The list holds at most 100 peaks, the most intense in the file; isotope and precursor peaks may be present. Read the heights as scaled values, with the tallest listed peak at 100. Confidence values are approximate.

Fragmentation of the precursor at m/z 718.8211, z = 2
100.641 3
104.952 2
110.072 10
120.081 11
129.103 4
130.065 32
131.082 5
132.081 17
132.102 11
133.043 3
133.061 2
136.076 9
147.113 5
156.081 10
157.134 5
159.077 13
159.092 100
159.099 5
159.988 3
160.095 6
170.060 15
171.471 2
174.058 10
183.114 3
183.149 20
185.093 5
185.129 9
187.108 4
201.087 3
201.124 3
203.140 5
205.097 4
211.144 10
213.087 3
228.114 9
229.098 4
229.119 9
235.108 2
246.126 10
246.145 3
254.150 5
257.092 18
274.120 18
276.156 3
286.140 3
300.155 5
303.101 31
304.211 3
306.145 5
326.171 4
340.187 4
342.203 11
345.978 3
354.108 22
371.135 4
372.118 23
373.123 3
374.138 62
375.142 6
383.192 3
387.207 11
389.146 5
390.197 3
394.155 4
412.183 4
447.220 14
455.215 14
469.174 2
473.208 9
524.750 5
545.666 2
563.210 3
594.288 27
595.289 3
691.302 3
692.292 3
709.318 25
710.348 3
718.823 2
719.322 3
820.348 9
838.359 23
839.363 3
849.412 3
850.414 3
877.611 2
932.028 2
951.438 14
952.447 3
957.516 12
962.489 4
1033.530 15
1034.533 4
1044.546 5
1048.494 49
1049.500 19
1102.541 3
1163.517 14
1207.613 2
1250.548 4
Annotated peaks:
  147.113 y1
  276.156 y2
  390.197 y3
  447.220 y4
  594.288 y5
  709.318 y6
  838.359 y7
  951.438 y8
  1048.494 y9
  524.750 y9^2+
  1163.517 y10
  1250.548 y11
  274.120 b2
  389.146 b3
  129.103 y1-H2O
  691.302 y6-H2O
  692.292 y6-NH3
  820.348 y7-H2O
  371.135 b3-H2O
  246.126 a2
  718.823 precursor^2+
  326.171 internal DPL
  340.187 internal PLE
  455.215 internal DPLE
  120.081 imm F
  159.092 imm W
  160.095 imm W iso1
  595.289 y5 iso1
  719.322 precursor^2+ iso1
  839.363 y7 iso1
  952.447 y8 iso1
  1049.500 y9 iso1
Peptide: WSDPLEDFGNEK [very strong, 99%]
Theoretical neutral mass: 1435.6256 Da | Precursor mass error: +1.4 ppm | Matched intensity: 43% | Bond coverage: 11 of 11 | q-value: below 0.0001 | Neutral mass: 1435.628 Da | Peptide ends: one end was not made by the enzyme

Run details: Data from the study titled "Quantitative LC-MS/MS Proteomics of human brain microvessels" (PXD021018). The material is from Homo sapiens. Protease used: trypsin. Fragmentation by HCD; spectra measured on Q Exactive HF.